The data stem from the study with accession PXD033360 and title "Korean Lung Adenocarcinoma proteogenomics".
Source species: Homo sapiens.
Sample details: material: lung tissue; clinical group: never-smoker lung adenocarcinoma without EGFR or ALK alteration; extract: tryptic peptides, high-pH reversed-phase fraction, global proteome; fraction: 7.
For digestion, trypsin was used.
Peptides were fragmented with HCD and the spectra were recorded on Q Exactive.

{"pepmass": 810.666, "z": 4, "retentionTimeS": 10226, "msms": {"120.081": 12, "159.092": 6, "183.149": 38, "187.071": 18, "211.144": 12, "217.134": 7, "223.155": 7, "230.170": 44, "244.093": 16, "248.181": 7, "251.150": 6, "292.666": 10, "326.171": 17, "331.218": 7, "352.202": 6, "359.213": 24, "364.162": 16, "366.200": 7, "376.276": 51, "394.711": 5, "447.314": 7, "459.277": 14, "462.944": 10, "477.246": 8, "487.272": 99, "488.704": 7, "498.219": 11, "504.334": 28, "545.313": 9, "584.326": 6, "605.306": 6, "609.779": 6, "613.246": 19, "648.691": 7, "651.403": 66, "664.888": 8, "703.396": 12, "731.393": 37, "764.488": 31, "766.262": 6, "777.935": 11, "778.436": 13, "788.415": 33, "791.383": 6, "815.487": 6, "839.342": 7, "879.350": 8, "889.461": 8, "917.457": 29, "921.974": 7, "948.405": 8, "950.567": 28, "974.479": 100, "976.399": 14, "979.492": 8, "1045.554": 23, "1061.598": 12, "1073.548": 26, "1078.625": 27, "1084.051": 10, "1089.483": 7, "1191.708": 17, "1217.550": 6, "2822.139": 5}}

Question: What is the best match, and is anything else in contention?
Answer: (+229.16)-EQPFGEGVPLDGDDPEHIQWIFQK(+229.16)
Confidence: 0.99

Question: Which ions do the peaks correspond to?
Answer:
120.081 → imm. F
159.092 → imm. W
183.149 → PL-CO internal
187.071 → GE internal
211.144 → PL internal
223.155 → HI-CO internal
230.170 → intact tag
244.093 → GEG internal
251.150 → HI internal
326.171 → PLD internal
331.218 → a1
359.213 → b1
364.162 → PEH internal
376.276 → y1
459.277 → a2
477.246 → PEHI internal
487.272 → b2
498.219 → PLDGD internal
504.334 → y2
584.326 → b3
605.306 → PEHIQ internal
613.246 → PLDGDD internal
651.403 → y3
664.888 → y8++
703.396 → a4
731.393 → b4
764.488 → y4
777.935 → y10++
778.436 → y10++ 13C
788.415 → b5
791.383 → PEHIQW internal
889.461 → a6
917.457 → b6
950.567 → y5
974.479 → b7
1045.554 → a8
1061.598 → y6-NH3
1073.548 → b8
1078.625 → y6
1084.051 → y16++
1191.708 → y7

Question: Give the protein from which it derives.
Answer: NEDD8-activating enzyme E1 catalytic subunit (UBA3, Q8TBC4), residues 261 to 284.

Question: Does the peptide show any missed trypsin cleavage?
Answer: Zero missed sites.

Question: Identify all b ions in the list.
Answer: b1, b2, b3, b4, b5, b6, b7 and b8.